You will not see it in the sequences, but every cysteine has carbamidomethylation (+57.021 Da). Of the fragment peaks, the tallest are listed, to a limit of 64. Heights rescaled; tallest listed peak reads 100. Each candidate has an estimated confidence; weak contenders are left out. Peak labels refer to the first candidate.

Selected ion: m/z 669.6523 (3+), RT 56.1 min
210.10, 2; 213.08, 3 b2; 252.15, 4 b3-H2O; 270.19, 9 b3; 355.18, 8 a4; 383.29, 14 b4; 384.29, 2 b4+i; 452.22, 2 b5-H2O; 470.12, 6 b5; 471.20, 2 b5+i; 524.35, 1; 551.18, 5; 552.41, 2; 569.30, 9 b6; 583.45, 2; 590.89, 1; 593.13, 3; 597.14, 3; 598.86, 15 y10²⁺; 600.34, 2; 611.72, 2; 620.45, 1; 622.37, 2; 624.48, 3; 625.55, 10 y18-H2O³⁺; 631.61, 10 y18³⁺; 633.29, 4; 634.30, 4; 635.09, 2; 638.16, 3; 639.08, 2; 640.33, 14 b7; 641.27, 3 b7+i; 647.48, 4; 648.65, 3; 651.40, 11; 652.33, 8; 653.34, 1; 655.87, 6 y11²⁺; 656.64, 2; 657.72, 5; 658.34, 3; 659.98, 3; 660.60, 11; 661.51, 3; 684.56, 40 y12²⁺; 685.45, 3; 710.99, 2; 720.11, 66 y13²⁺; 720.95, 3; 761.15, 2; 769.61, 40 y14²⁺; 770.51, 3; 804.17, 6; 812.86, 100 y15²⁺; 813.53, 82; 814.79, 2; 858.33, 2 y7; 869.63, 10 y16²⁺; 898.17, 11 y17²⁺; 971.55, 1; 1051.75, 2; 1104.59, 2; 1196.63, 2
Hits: {"DPGLSVAGNPQLEEHDNSK": "very strong, 99%"}
Modified residues: none
Elemental formula: C83H131N25O33
Precursor mass error: +0.5 ppm
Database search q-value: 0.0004
Species: Saccharomyces cerevisiae
Residues whose order the peaks leave open: P10-L12, E13-K19

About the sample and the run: This sample is of Saccharomyces cerevisiae origin. Recorded for this sample: material: daughter cells; treatment: alpha-factor synchronization; time: one cell cycle after G1 release; fraction: fraction 2. Proteins were subjected to digestion with trypsin. Data acquired on LTQ Orbitrap. MS2 resolution: low (0.5 m/z tolerance).